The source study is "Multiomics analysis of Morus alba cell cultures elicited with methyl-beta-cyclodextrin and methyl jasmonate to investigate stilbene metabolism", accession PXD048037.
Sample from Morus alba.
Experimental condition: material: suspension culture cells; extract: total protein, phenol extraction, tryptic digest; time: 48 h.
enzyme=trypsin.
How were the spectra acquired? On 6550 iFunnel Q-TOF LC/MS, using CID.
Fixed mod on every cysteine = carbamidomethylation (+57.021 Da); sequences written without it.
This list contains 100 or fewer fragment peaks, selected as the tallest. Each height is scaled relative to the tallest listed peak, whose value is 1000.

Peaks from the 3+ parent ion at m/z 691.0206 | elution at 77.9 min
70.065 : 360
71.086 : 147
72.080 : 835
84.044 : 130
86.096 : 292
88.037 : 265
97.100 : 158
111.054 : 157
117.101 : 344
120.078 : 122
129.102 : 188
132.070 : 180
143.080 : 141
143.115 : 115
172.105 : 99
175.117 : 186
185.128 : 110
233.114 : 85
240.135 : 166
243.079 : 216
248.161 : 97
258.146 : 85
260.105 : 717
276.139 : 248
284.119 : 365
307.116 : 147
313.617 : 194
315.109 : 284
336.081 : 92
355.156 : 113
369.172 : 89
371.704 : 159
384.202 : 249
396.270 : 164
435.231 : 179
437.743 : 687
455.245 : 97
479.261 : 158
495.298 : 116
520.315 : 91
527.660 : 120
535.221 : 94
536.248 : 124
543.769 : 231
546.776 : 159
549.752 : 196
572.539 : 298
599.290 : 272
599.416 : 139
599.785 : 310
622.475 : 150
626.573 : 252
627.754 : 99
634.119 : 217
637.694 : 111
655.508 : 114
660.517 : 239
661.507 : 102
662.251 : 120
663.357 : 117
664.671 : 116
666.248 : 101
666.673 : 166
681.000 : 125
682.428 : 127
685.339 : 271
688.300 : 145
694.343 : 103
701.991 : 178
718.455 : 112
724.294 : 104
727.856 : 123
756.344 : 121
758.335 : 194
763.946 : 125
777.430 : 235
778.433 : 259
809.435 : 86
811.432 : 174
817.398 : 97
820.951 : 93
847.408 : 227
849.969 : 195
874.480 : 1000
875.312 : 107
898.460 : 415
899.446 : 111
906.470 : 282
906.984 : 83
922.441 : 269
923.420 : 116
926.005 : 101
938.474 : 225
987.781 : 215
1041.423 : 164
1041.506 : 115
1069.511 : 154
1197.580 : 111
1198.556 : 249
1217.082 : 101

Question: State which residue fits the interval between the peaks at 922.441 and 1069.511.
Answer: For a gap of 147.070, the match is phenylalanine (F), with residue mass 147.068.

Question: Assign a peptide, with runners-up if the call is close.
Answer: {"VCPSHILDFQPGEAFVVR": "99%"}

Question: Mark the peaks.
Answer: y1 +R = 175.12, y4 +FVV = 520.32, y7 +GEA = 777.43, y8 +P = 874.48, y8++ = 437.74, y16++ = 906.47, b2 +VC = 260.11, b6 = 694.34, b8 +LD = 922.44, b9 +F = 1069.51, b10 +Q = 1197.58, b10++ = 599.29, b16++ = 899.45, precursor-NH3+++ = 685.34, internal HILD = 479.26, immonium P = 70.07, immonium V = 72.08, immonium E-H2O = 84.04, immonium L/I = 86.10

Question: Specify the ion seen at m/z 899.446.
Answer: Peak m/z 899.446 -> b16++: the first 16 residues (VCPSHILDFQPGEAFV), charge 2+.

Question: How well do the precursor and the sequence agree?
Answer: Computed m/z 691.0192, giving +2.1 ppm error.